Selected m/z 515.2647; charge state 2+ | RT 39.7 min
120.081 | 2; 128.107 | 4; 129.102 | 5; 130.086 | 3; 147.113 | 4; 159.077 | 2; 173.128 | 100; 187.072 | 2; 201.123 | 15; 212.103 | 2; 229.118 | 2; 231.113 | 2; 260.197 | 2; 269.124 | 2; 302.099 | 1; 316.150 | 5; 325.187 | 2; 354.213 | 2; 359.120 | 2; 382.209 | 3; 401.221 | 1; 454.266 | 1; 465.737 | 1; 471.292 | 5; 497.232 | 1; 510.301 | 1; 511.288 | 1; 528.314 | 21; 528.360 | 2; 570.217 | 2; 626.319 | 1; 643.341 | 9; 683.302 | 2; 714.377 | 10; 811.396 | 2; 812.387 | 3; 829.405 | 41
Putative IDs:
  SIDADGPNLK, 99%
Mods: none
Formula: C43H72N12O17
Calculated mass: 1028.5138 Da
Share of listed intensity explained: 91%
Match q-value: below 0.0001
From protein: RNA helicase (LOC113502214, A0A7E5WGD4)
Order not shown by the fragments: S1-I2, P7-N8
Fragment annotation: 147.113 y(1), 260.197 y(2), 471.292 y(4), 528.314 y(5), 643.341 y(6), 714.377 y(7), 829.405 y(8), 201.123 b(2), 316.150 b(3), 129.102 y(1)-H2O, 130.086 y(1)-NH3, 454.266 y(4)-NH3, 511.288 y(5)-NH3, 626.319 y(6)-NH3, 811.396 y(8)-H2O, 173.128 a(2), 159.077 internal DA-CO, 187.072 internal DA, 212.103 internal PN, 229.118 internal ID, 269.124 internal GPN, 302.099 internal DAD, 325.187 internal PNL, 359.120 internal DADG, 382.209 internal GPNL

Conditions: The specimen is from Trichoplusia ni. Conditions of this sample: strain: High Five cells; material: purified recombinant human UBR4/KCMF1/CALM1 complex with copurified insect proteins; extract: HisTrap affinity and size-exclusion purification. Proteins were digested with trypsin. Fragmentation was carried out by HCD, with Orbitrap Exploris 480 as the instrument.